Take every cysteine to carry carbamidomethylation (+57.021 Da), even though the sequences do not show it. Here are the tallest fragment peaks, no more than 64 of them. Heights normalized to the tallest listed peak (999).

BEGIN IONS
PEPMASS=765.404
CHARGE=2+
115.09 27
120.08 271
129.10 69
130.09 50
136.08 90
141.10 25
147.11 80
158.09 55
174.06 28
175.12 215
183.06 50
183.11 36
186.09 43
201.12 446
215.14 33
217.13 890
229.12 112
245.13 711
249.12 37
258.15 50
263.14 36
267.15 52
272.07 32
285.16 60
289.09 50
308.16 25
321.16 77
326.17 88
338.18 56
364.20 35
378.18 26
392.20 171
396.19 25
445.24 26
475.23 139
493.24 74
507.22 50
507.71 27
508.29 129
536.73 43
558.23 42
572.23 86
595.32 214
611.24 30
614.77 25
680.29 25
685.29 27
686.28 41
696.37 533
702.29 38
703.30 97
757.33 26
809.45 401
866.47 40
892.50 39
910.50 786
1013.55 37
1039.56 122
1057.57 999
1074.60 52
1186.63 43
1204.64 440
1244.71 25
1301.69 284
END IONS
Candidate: DLPFFTLTSGIYR [very strong]
PTMs: none
Elemental formula: C73H108N16O20
Monoisotopic mass: 1528.7926 Da
Explained intensity: 83%
Bond coverage: 10 of 12
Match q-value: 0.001
Observed mass: 1528.793 Da
Order taken from the database: D1-L2, G10-I11
Explained peaks: 120.08 is imm. F, 136.08 is imm. Y, 158.09 is y1-NH3, 175.12 is y1, 201.12 is a2, 215.14 is internal TL, 217.13 is internal PF-CO, 229.12 is b2, 245.13 is internal PF, 249.12 is internal FT, 258.15 is internal SGI, 308.16 is b3-H2O, 321.16 is y2-NH3, 326.17 is b3, 338.18 is y2, 378.18 is internal FFT-H2O, 392.20 is internal PFF, 396.19 is internal FFT, 493.24 is internal PFFT, 508.29 is y4, 595.32 is y5, 696.37 is y6, 809.45 is y7, 892.50 is y8-H2O, 910.50 is y8, 1039.56 is y9-H2O, 1057.57 is y9, 1186.63 is y10-H2O, 1204.64 is y10, 1301.69 is y11

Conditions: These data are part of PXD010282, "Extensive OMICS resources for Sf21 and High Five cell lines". The study covers Spodoptera frugiperda and Trichoplusia ni. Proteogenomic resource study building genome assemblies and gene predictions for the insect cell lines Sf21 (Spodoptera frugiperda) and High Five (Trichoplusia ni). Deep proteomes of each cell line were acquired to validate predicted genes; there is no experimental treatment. Experimental condition: strain: Sf21; material: cells; extract: tryptic peptides, high pH reversed-phase prefractionated; method: MaxQuant Andromeda peak list, HCD FTMS. Proteolytic enzyme: trypsin. Fragments with a clear isotope pattern were recalculated as singly charged ions.